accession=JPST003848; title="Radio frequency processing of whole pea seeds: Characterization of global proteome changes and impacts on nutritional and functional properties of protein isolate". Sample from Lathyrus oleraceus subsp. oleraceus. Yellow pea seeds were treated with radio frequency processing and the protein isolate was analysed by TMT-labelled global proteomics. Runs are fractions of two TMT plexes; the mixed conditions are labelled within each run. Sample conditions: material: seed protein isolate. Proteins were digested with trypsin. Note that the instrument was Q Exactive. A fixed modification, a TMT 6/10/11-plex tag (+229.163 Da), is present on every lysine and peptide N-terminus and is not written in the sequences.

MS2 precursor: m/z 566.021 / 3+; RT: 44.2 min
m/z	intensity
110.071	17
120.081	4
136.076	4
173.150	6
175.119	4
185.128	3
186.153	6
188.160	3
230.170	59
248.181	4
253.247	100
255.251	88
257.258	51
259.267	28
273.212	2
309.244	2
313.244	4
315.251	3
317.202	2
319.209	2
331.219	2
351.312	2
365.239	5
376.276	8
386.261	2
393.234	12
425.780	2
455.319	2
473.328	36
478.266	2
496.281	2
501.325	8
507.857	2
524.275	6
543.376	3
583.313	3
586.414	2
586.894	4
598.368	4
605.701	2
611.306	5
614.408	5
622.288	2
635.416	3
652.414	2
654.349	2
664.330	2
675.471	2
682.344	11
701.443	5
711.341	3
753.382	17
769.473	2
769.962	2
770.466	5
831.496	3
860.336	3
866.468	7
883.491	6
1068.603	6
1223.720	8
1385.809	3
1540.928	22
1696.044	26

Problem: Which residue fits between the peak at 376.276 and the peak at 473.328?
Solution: The residue matching the gap of 97.052 is proline (P), residue mass 97.053.

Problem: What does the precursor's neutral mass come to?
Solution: Result 1695.041 Da; calc: (m/z − 1.00728) × 3.

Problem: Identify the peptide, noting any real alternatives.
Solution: YMSAALKPK
Assignment confidence: 99%
Close rivals: none

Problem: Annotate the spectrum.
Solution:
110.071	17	n/a
120.081	4	n/a
136.076	4	Y immonium
173.150	6	n/a
175.119	4	n/a
185.128	3	n/a
186.153	6	n/a
188.160	3	n/a
230.170	59	whole tag
248.181	4	n/a
253.247	100	n/a
255.251	88	n/a
257.258	51	n/a
259.267	28	n/a
273.212	2	n/a
309.244	2	n/a
313.244	4	n/a
315.251	3	n/a
317.202	2	n/a
319.209	2	n/a
331.219	2	n/a
351.312	2	n/a
365.239	5	a1
376.276	8	y1
386.261	2	n/a
393.234	12	b1
425.780	2	n/a
455.319	2	y2-H2O
473.328	36	y2
478.266	2	n/a
496.281	2	a2
501.325	8	n/a
507.857	2	y5++
524.275	6	b2
543.376	3	y6++
583.313	3	a3
586.414	2	n/a
586.894	4	y7++
598.368	4	n/a
605.701	2	n/a
611.306	5	b3
614.408	5	n/a
622.288	2	n/a
635.416	3	n/a
652.414	2	y8++
654.349	2	a4
664.330	2	b4-H2O
675.471	2	n/a
682.344	11	b4
701.443	5	n/a
711.341	3	n/a
753.382	17	b5
769.473	2	n/a
769.962	2	n/a
770.466	5	n/a
831.496	3	n/a
860.336	3	n/a
866.468	7	b6
883.491	6	n/a
1068.603	6	n/a
1223.720	8	b7
1385.809	3	n/a
1540.928	22	n/a
1696.044	26	prec

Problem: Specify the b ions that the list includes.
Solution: b1, b2, b3, b4, b5, b6 and b7.

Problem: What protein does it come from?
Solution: phosphoribosylformylglycinamidine synthase (KIW84_070666, A0A9D4VG90, Pisum sativum), residues 1134 to 1142.

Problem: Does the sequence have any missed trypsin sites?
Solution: No missed cleavages.

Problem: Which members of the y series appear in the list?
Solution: y1, y2, y5, y6, y7 and y8.